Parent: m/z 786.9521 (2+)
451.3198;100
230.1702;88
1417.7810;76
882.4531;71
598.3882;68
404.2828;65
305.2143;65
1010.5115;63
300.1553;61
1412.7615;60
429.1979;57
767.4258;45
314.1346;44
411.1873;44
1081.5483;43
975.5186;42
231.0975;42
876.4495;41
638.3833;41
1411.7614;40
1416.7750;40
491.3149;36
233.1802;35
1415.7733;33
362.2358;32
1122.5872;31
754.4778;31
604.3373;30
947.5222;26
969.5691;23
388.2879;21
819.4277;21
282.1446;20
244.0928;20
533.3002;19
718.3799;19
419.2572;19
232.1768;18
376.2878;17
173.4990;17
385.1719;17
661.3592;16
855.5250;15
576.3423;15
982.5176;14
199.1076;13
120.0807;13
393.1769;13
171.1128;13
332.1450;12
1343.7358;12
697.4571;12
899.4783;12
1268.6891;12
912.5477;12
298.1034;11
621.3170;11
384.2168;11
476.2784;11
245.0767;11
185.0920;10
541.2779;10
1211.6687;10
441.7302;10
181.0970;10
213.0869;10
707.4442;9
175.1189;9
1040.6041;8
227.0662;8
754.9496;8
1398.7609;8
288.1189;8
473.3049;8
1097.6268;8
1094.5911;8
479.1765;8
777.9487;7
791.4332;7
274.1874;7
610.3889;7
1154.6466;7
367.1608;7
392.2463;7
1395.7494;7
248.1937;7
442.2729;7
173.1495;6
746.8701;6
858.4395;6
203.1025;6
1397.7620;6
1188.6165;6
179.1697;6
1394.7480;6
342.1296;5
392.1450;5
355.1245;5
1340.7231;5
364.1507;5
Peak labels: {"451.3198": "y_1 +K[+304.2071]", "598.3882": "y_2 +F", "697.4571": "y_3 +V", "754.4778": "y_4 +G", "855.5250": "y_5 +T", "912.5477": "y_6 +G", "969.5691": "y_7 +G", "1040.6041": "y_8 +A", "1097.6268": "y_9 +G", "1154.6466": "y_10 +G", "1211.6687": "y_11 +G", "362.2358": "b_1 +[+304.2071]-G", "419.2572": "b_2 +G", "476.2784": "b_3 +G", "533.3002": "b_4 +G", "604.3373": "b_5 +A", "661.3592": "b_6 +G", "718.3799": "b_7 +G", "819.4277": "b_8 +T", "876.4495": "b_9 +G", "975.5186": "b_10 +V", "1122.5872": "b_11 +F", "858.4395": "b_9-H2O", "576.3423": "a_5", "791.4332": "a_8", "947.5222": "a_10", "1094.5911": "a_11", "777.9487": "precursor-H2O++", "120.0807": "imm F", "305.2143": "intact tag"}
Top hit: [+304.2071]-GGGGAGGTGVFK[+304.2071], 99%
Chemical formula: C57[13C]14H115N15[15N]4O20 | Precursor mass error: -1.3 ppm | Matched intensity: 33% | Species: Rattus norvegicus | Measured neutral mass: 1571.890 Da | Order not fixed by the main ion series: none

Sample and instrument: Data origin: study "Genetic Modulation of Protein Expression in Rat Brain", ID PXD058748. Species sampled: Rattus norvegicus. Experimental condition: material: whole brain. The enzyme used for digestion was trypsin. Tandem mass spectra were obtained on Orbitrap Fusion by means of HCD fragmentation.